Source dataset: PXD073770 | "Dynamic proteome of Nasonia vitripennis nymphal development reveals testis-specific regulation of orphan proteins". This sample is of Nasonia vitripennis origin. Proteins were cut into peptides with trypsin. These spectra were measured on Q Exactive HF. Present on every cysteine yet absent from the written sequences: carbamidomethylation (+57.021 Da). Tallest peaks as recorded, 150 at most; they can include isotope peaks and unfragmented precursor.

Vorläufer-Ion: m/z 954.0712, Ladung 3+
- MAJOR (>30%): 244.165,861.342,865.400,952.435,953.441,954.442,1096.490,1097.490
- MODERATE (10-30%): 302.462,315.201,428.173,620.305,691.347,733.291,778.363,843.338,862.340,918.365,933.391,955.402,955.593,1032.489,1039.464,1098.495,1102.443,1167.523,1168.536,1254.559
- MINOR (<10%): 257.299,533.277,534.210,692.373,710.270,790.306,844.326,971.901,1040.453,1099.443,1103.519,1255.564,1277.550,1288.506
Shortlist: {"VAGGSCSNGAGPSGEGSSSSAGSSSSASM[Oxidation]AAPK": "99%"}
Mods: oxidation on M29
Chemical formula: C108H178N36O51S2
Precursor error: +1.2 ppm
Explained intensity: 79%
Backbone bonds with an ion: 18 of 32
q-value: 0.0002
Organism: Nasonia vitripennis
Neutral mass: 2859.192 Da
Residues whose order the peaks leave open: V1-N8, P12-S13, G14-E15, G16-S19, M29-A30, P32-K33
Assignments: 1096.490 is y12, 244.165 is y2, 1097.490 is y12 isotope, 952.435 is y10, 865.400 is y9, 861.342 is b10, 953.441 is y10 isotope, 733.291 is b8, 1039.464 is y11, 1167.523 is y13, 1254.559 is y14, 1032.489 is y12-CH4SO, 428.173 is internal PSGEG, 1098.495 is y12 2nd isotope, 778.363 is y8, 691.347 is y7, 918.365 is b11, 620.305 is y6, 1168.536 is y13 isotope, 315.201 is y3, 843.338 is b10-H2O, 1102.443 is b13, 862.340 is b10 isotope, 971.901 is y22 2+, 1288.506 is b15, 1255.564 is y14 isotope, 1103.519 is y13-CH4SO, 844.326 is b10-NH3, 790.306 is b9, 533.277 is y5